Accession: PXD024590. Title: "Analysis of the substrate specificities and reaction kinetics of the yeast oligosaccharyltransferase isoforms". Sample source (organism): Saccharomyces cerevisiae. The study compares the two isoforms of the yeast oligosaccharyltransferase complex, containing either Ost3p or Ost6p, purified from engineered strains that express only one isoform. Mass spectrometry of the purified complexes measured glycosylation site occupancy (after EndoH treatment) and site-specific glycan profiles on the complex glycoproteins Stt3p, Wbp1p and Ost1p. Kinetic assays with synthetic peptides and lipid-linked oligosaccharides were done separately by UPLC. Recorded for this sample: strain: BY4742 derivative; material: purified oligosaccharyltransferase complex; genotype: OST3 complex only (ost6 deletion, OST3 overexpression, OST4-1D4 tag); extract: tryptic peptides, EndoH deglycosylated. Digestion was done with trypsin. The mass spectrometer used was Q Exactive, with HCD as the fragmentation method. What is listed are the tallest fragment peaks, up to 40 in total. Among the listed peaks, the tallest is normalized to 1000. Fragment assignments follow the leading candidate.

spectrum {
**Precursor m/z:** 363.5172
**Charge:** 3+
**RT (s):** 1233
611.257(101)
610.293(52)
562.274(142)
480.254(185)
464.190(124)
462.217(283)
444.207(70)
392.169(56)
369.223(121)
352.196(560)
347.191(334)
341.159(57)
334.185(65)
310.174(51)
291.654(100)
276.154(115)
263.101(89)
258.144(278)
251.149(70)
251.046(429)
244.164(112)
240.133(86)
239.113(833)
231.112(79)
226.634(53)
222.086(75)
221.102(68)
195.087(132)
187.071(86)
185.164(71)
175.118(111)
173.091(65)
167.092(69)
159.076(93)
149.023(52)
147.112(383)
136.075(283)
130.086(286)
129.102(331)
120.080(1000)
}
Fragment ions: 147.112 y1, 276.154 y2, 347.191 y3, 462.217 y4, 239.113 b2, 352.196 b3, 480.254 b4, 129.102 y1-H2O, 130.086 y1-NH3, 258.144 y2-H2O, 444.207 y4-H2O, 221.102 b2-H2O, 334.185 b3-H2O, 610.293 b5-NH3, 159.076 int DA-CO, 187.071 int DA, 251.149 int HI, 263.101 int FD, 120.080 immonium F
Top candidate: THIQFDAEK - high
Chemical formula: C48H73N13O16
Calculated monoisotopic mass: 1087.5298 Da
Matched intensity: 69%
Cleavages seen: 7 of 8
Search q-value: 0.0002
Source protein: FAS1 domain-containing protein YLR001C (YLR001C, Q07895)